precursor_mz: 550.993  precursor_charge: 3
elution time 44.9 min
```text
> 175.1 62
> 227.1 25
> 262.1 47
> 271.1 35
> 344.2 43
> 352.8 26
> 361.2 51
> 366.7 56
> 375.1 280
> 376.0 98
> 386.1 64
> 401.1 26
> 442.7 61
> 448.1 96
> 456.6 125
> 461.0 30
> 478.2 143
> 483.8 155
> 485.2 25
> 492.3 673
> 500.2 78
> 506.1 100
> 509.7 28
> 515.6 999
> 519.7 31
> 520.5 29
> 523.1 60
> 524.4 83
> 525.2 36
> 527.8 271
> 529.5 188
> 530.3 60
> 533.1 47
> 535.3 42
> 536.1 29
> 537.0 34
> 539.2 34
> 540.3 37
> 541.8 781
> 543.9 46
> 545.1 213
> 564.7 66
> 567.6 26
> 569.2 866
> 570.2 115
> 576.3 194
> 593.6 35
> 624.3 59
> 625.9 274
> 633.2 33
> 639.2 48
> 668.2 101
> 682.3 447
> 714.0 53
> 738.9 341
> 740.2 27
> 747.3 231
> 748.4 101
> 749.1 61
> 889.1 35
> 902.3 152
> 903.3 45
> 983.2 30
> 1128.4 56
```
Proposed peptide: [TMT6plex]-RHPEYAVS[Dehydrated]VLLR (strong)
Modified residues: a TMT 6/10/11-plex tag on the N-terminus and dehydration on S8
Explained intensity: 62%
Backbone bonds with an ion: 10 of 11
Species: Bos taurus
Precursor neutral mass: 1649.957 Da
Order not shown by the fragments: P3-E4
Peak assignments:
```text
> 175.1 62 <y1>
> 227.1 25 <none>
> 262.1 47 <b2++>
> 271.1 35 <y2-NH3>
> 344.2 43 <none>
> 352.8 26 <none>
> 361.2 51 <none>
> 366.7 56 <none>
> 375.1 280 <b4++>
> 376.0 98 <none>
> 386.1 64 <b1>
> 401.1 26 <y3>
> 442.7 61 <none>
> 448.1 96 <none>
> 456.6 125 <b5++>
> 461.0 30 <none>
> 478.2 143 <none>
> 483.8 155 <b6-NH3++ or b6-H2O++>
> 485.2 25 <none>
> 492.3 673 <b6++>
> 500.2 78 <y4>
> 506.1 100 <b2-NH3>
> 509.7 28 <none>
> 515.6 999 <none>
> 519.7 31 <none>
> 520.5 29 <none>
> 523.1 60 <b2>
> 524.4 83 <none>
> 525.2 36 <none>
> 527.8 271 <none>
> 529.5 188 <none>
> 530.3 60 <none>
> 533.1 47 <none>
> 535.3 42 <none>
> 536.1 29 <none>
> 537.0 34 <none>
> 539.2 34 <none>
> 540.3 37 <none>
> 541.8 781 <b7++>
> 543.9 46 <none>
> 545.1 213 <precursor-H2O+++>
> 564.7 66 <y10++>
> 567.6 26 <none>
> 569.2 866 <y5>
> 570.2 115 <y5 isotope>
> 576.3 194 <b8++>
> 593.6 35 <none>
> 624.3 59 <none>
> 625.9 274 <b9++>
> 633.2 33 <y11++>
> 639.2 48 <none>
> 668.2 101 <y6>
> 682.3 447 <b10++>
> 714.0 53 <none>
> 738.9 341 <b11++>
> 740.2 27 <none>
> 747.3 231 <none>
> 748.4 101 <none>
> 749.1 61 <none>
> 889.1 35 <none>
> 902.3 152 <y8>
> 903.3 45 <y8 isotope>
> 983.2 30 <b6>
> 1128.4 56 <y10>
```

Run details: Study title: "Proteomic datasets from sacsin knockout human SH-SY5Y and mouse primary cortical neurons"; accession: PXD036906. Species sampled: Mus musculus. Proteolysis: trypsin. Precursor fragmentation: CID. Expect fragment mass errors of up to 0.5 m/z.